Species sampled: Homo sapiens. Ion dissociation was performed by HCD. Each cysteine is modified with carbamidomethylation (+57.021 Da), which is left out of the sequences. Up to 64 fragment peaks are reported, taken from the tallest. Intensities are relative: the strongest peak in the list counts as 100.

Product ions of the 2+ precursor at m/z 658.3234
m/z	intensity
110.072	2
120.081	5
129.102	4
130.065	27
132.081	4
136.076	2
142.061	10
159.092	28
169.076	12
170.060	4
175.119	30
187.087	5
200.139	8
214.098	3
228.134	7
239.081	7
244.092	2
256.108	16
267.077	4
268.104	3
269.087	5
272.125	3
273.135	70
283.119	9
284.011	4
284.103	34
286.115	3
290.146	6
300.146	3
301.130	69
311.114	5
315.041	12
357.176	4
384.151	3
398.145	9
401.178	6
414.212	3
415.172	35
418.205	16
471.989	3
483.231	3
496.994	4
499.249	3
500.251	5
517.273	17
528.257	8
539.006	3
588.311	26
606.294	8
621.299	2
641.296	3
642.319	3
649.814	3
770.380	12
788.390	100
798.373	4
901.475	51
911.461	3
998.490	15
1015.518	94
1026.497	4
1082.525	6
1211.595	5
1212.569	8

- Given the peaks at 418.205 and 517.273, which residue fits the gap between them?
  For a gap of 99.068, the match is valine (V), with residue mass 99.068.

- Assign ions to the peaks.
  y7 788.39
y9 1015.52
a2 273.14
b2 301.13
y8 901.48
b3 415.17
b2-NH3 284.10
y1 175.12
Imm-W 159.09
y5 588.31
y4 517.27
y3 418.21
y9-NH3 998.49
y7-H2O 770.38
b3-NH3 398.15
b2-H2O 283.12
int(NI-CO) 200.14
b4 528.26
int(NI) 228.13
y2 290.15
y3-NH3 401.18
y4-NH3 500.25
b9 1026.50
int(NIE) 357.18
prec-NH3++ 649.81
y6-NH3 642.32
int(EAA) 272.13
int(WNI) 414.21
int(QD) 244.09

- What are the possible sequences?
  NWNIEAAVQDR [99%]

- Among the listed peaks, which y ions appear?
  y1, y2, y3, y4, y5, y7, y8 and y9.

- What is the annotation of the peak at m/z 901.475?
  m/z 901.475: y8, the last 8 residues (IEAAVQDR), charge 1+.

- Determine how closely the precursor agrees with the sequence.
  The theoretical value, m/z 658.3231, yields a relative error of +0.4 ppm.